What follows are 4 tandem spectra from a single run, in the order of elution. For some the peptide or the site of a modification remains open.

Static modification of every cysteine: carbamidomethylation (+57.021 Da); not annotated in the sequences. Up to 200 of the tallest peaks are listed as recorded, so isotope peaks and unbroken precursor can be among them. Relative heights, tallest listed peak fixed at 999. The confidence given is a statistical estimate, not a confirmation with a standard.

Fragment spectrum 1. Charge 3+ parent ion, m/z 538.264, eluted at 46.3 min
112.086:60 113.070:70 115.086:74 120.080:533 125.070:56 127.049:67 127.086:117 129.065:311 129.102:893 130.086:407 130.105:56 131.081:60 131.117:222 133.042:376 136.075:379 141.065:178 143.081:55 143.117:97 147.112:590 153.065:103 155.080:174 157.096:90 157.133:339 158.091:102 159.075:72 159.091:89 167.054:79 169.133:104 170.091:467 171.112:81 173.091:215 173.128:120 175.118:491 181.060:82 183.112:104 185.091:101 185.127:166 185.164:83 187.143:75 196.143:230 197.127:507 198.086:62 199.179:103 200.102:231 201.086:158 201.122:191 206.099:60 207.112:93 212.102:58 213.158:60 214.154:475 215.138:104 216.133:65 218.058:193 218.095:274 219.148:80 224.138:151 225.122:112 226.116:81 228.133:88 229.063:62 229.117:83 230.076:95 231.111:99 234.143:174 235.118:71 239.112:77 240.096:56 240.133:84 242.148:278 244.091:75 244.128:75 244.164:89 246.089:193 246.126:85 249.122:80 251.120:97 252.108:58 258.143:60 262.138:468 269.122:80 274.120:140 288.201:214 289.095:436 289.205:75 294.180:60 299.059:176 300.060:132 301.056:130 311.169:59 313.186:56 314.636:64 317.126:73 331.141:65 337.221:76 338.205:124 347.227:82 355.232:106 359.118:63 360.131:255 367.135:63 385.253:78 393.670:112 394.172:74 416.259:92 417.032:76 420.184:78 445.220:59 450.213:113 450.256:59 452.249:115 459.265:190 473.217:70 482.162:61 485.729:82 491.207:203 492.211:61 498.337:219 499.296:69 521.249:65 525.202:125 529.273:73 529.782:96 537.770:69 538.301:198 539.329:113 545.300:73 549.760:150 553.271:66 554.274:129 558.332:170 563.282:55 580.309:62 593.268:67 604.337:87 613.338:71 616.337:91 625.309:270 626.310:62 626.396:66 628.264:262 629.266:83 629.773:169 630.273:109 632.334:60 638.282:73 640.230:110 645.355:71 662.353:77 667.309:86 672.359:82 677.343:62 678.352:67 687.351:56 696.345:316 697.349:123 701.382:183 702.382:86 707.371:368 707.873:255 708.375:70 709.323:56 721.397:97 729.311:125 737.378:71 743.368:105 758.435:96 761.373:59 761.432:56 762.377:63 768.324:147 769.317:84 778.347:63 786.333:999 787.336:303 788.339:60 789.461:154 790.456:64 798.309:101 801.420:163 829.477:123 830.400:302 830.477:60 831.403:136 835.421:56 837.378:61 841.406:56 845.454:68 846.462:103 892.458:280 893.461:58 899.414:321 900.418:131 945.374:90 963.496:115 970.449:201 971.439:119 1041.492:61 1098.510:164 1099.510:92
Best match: QLLCGAAIGTHNDDK [99%]
Formula: C66H109N21O24S | Protein's organism: Sparus aurata | Observed mass: 1611.770 Da | Residues the ladder does not order: Q1-L2, N12-D13
Ions assigned: y1 147.112, y2 262.138, y4 491.207, y5 628.264, y5²⁺ 314.636, y6 729.311, y7 786.333, y7²⁺ 393.670, y8 899.414, y8²⁺ 450.213, y9 970.449, y9²⁺ 485.729, y10 1041.492, y10²⁺ 521.249, y11 1098.510, y11²⁺ 549.760, y12²⁺ 629.773, y12³⁺ 420.184, b2 242.148, b3 355.232, y1-H2O 129.102, y1-NH3 130.086, y2-H2O 244.128, y7-H2O 768.324, b2-H2O 224.138, b2-NH3 225.122, b3-H2O 337.221, b3-NH3 338.205, b5-H2O 554.274, b6-H2O 625.309, b7-H2O 696.345, b11-NH3²⁺ 553.271, b13-H2O²⁺ 667.309, a2 214.154, int. GAA 200.102, int. CGA 289.095, int. GAAI 313.186, int. LCG 331.141, int. CGAA 360.131, int. HND 367.135, int. HNDD 482.162, imm C(cam) 133.042, y1-H2O+i 130.105, y7²⁺+i 394.172, y4+i 492.211, b6-H2O+i 626.310, y5+i 629.266, y12²⁺+i 630.273, b7-H2O+i 697.349, y7+i 787.336, y7+2i 788.339, y8+i 900.418, y11+i 1099.510

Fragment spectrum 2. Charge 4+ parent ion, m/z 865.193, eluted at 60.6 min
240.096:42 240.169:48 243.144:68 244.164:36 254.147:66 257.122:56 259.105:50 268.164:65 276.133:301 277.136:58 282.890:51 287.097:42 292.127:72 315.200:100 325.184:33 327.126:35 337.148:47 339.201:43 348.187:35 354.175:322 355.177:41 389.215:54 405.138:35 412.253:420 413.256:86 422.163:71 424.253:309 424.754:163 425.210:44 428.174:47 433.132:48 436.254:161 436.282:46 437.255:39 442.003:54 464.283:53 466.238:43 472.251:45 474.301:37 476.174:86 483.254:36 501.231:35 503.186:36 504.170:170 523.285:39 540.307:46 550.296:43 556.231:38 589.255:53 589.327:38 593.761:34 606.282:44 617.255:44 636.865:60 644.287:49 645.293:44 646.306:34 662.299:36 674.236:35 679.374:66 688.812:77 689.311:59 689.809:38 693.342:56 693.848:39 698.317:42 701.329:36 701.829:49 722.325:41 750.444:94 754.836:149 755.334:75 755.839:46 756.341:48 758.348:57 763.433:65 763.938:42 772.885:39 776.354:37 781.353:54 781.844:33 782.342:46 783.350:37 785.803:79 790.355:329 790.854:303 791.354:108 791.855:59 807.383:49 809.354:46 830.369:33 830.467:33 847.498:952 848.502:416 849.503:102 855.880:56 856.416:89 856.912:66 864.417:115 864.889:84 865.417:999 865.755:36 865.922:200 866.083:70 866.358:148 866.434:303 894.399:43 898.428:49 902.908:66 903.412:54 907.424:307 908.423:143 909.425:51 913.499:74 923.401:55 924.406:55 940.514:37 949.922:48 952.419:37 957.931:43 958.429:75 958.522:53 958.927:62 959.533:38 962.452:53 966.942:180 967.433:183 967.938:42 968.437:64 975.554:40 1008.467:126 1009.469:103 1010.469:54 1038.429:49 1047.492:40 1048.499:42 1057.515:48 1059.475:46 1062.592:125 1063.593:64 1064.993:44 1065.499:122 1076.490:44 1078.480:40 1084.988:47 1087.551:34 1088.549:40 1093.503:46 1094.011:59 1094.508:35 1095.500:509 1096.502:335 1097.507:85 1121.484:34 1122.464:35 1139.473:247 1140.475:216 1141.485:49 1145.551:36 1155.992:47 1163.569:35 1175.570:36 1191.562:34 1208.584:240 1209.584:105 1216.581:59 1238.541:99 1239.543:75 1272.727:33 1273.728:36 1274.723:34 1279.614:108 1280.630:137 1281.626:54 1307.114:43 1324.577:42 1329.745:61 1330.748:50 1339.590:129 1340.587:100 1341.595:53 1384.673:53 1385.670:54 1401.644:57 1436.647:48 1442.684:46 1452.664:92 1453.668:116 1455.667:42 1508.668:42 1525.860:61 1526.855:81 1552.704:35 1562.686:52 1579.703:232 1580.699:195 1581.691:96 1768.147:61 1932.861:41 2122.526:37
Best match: GTGSPAHHSSTTTTANAPQQPVGPISQPPIQPPAK [90%]
Formula: C149H237N45O50 | Protein's organism: Sparus aurata | Observed mass: 3456.743 Da | Residues the ladder does not order: G1-T12, A15-N16, P18-Q19, P21-V22, P24-I25, P29-I30, P33-K35
Ions assigned: y3 315.200, y4 412.253, y5 540.307, y7 750.444, y8 847.498, y8²⁺ 424.253, y9 975.554, y10 1062.592, y12 1272.727, y12²⁺ 636.865, y13 1329.745, y15 1525.860, y15²⁺ 763.433, b12 1121.484, b14²⁺ 662.299, b16 1508.668, b16²⁺ 754.836, b17 1579.703, b17²⁺ 790.355, b19²⁺ 902.908, b20 1932.861, b20²⁺ 966.942, b22²⁺ 1064.993, b23²⁺ 1093.503, y5-NH3 523.285, y8-NH3 830.467, y9-NH3 958.522, b15-H2O²⁺ 688.812, b17-NH3 1562.686, b17-H2O²⁺ 781.353, b17-NH3²⁺ 781.844, b18-NH3²⁺ 830.369, b19-NH3²⁺ 894.399, b20-H2O²⁺ 957.931, b20-NH3²⁺ 958.429, b23-NH3²⁺ 1084.988, int. PVG 254.147, int. ANA 257.122, int. GPI 268.164, int. QPV 325.184, int. PIQ 339.201, int. PQQ 354.175, int. APQQ 425.210, int. QPPI 436.254, int. PVGPI 464.283, int. PQQPV 550.296, int. PQQ+i 355.177, y4+i 413.256, y8²⁺+i 424.754, int. QPPI+i 437.255, b15-H2O²⁺+i 689.311, b15-H2O²⁺+2i 689.809, b16²⁺+i 755.334, b16²⁺+2i 755.839, b16²⁺+3i 756.341, y15²⁺+i 763.938, b17-NH3²⁺+i 782.342, b17²⁺+i 790.854, b17²⁺+2i 791.354, b17²⁺+3i 791.855, y8+i 848.502, y8+2i 849.503, b19²⁺+i 903.412, b20-NH3²⁺+i 958.927, y9-NH3+i 959.533, y10+i 1063.593, b23²⁺+i 1094.011, b23²⁺+2i 1094.508, y12+i 1273.728, y12+2i 1274.723, y13+i 1330.748, y15+i 1526.855, b17+i 1580.699, b17+2i 1581.691

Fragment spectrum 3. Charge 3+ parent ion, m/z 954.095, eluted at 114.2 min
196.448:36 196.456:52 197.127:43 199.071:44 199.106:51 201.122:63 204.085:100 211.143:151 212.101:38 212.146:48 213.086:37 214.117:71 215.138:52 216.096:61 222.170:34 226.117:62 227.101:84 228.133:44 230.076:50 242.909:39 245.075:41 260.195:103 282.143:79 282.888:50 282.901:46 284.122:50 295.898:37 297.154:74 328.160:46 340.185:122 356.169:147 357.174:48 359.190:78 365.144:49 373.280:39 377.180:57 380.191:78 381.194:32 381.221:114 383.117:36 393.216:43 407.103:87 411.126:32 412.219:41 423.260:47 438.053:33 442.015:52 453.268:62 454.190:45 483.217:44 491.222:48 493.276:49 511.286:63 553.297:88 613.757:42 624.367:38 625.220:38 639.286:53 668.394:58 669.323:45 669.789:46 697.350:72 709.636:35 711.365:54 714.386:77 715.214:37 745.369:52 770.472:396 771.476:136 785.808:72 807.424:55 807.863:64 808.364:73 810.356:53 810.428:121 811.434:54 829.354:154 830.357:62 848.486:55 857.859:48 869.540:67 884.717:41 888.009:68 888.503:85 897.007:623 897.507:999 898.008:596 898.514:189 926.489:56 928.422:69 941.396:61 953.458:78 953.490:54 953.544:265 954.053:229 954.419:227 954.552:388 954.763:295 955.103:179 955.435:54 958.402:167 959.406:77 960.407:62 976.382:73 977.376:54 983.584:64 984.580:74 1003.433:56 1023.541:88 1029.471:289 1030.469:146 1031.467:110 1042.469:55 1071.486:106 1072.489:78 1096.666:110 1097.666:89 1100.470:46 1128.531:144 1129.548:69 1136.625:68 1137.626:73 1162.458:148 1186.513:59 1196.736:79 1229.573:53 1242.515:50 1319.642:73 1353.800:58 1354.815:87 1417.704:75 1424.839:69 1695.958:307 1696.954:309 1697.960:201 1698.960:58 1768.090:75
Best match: not identified
Observed mass: 2859.263 Da
Several fragments fit a peptide of similar m/z: IPPSSAGTVLNVPAGATILK, 2+, precursor 953.55. Ions: b2 211.143, y2 260.195, y3 373.280, b6 553.297, b8 711.365, y8 770.472, y9 869.540, y10 983.584, y11 1096.666, b12 1136.625, y15 1424.839, y18 1695.958

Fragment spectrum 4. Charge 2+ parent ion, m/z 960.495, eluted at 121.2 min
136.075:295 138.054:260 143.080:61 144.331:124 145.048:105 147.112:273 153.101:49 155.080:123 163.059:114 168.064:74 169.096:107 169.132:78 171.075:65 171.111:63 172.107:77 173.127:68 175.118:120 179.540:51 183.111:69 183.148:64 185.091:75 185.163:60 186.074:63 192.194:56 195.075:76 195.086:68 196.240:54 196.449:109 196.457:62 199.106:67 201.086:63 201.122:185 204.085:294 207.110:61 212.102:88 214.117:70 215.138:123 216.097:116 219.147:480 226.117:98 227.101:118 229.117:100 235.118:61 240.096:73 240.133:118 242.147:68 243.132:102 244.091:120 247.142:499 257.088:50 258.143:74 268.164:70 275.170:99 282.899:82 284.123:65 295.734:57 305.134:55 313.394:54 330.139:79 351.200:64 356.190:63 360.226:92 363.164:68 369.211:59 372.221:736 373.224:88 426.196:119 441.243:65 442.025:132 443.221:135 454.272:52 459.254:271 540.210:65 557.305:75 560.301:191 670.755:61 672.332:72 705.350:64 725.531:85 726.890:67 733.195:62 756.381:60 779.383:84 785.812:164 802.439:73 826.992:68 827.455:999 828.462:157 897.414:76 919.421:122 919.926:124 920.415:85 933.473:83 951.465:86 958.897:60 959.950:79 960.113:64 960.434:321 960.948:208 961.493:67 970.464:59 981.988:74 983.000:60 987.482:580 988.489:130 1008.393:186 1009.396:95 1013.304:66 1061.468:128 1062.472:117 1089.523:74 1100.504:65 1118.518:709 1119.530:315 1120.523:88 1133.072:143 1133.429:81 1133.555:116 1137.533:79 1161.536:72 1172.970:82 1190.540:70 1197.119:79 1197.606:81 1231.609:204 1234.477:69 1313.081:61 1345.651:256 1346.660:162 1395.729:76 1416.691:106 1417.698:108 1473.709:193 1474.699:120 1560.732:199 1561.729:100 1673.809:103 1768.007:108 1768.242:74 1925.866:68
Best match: FVLSGANIMCPGLTSPGAK [90%]
Formula: C84H138N22O25S2 | Protein's organism: Sparus aurata | Observed mass: 1918.975 Da | Residues the ladder does not order: F1-V2, P11-L13, G17-A18
Ions assigned: y1 147.112, y3 275.170, y4 372.221, y5 459.254, y6 560.301, y9 827.455, y10 987.482, y11 1118.518, y12 1231.609, y13 1345.651, y14 1416.691, y15 1473.709, y16 1560.732, y17 1673.809, b2 247.142, b3 360.226, b8 802.439, b9 933.473, y2-NH3 201.122, y3-NH3 258.143, y5-H2O 441.243, y10-NH3 970.464, y11-H2O 1100.504, b6-H2O 557.305, b7-NH3 672.332, a2 219.147, int. PG 155.080, int. GL 171.111, int. SP 185.091, int. LT 215.138, int. SGA 216.097, int. PGA 226.117, int. PGL 268.164, int. SGAN 330.139, int. GANI 356.190, int. PGLT 369.211, y4+i 373.224, y9+i 828.462, y10+i 988.489, y11+i 1119.530, y13+i 1346.660, y14+i 1417.698, y16+i 1561.729

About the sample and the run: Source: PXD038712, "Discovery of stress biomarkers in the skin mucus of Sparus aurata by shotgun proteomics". The biological source of the sample is Sparus aurata. Experimental condition: material: skin mucus; treatment: hypoxia. The protease here was trypsin. The spectra were recorded on Q Exactive.